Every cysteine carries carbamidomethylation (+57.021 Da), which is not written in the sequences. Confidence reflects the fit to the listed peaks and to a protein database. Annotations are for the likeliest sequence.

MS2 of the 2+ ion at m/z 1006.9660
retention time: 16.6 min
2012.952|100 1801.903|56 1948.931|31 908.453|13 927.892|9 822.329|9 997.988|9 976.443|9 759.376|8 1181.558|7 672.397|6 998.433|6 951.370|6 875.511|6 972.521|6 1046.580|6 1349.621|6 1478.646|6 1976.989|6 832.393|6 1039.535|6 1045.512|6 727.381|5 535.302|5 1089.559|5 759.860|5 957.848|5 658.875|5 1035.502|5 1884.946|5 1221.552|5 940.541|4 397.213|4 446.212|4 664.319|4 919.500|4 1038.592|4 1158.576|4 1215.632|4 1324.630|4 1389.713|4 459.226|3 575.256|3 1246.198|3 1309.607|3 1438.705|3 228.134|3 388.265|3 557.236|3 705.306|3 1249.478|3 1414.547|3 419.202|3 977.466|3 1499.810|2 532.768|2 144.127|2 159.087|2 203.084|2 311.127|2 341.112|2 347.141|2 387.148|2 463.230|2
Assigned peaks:
- 388.265: y(3) +QLK
- 535.302: y(4) +M(+15.99)
- 1181.558: y(9)
- 1438.705: y(11) +EK
- 203.084: b(2) +AM
- 446.212: b(4) +KD
- 575.256: b(5) +E
- 832.393: b(7) +EK
- 1221.552: b(10) +M(+15.99)EL
- 1349.621: b(11) +Q
- 1478.646: b(12) +E
- 557.236: b(5)-H2O
- 997.988: precursor-H2O 2+
- 2012.952: precursor
Possible identities: {"AMKDEEKM(+15.99)ELQEM(+15.99)QLK": 0.45, "AMKDEEKM(+15.99)EIQEM(+15.99)QLK": 0.45}
Mass alone cannot separate the I and L versions.
Observed mass: 2011.917 Da

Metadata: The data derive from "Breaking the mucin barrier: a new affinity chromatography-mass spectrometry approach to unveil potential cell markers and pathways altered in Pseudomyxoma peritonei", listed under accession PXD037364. Organisms in this study: Homo sapiens and Trypanosoma cruzi cruzi. Mucin homogenised, Con A then albumin/IgG depletion columns, acetone precipitation, EasyPep trypsin digestion; nanoLC on TripleTOF 6600+, pooled DDA runs for spectral library, samples by SWATH DIA. Proteolytic enzyme: trypsin. Data were collected on TripleTOF 6600.